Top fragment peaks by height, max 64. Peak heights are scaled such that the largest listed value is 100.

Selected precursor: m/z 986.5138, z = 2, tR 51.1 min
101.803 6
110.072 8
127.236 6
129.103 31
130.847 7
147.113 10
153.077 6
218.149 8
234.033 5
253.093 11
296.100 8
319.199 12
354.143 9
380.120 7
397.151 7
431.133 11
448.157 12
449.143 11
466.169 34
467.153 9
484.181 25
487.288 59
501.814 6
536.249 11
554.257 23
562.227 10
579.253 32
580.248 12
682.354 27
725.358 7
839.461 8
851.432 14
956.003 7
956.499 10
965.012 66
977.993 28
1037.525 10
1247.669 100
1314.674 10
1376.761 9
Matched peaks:
110.072,immonium H
129.103,y(1)-H2O
147.113,y(1)
153.077,a(1)
218.149,y(2)
296.100,b(2)
319.199,y(3)
397.151,b(3)
466.169,b(4)-H2O
484.181,b(4)
487.288,y(5)
579.253,b(5)-H2O
725.358,b(6)
851.432,y(8)
977.993,precursor-NH3++
1037.525,y(10)
1247.669,y(12)
Suggested sequence: [+43.0058]-HDTSLKPISVSYNPATAK, 85%
Modifications: carbamylation on the N-terminus; Mass error: +3.5 ppm; Explained intensity: 58%; Bond coverage: 10 of 17; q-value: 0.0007; Protein's organism: Homo sapiens

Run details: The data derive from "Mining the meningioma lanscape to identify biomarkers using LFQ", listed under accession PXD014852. Sample from Homo sapiens. Experimental condition: material: brain tumor tissue; clinical group: meningioma. Proteolysis: trypsin. Recorded with HCD fragmentation (instrument: Q Exactive).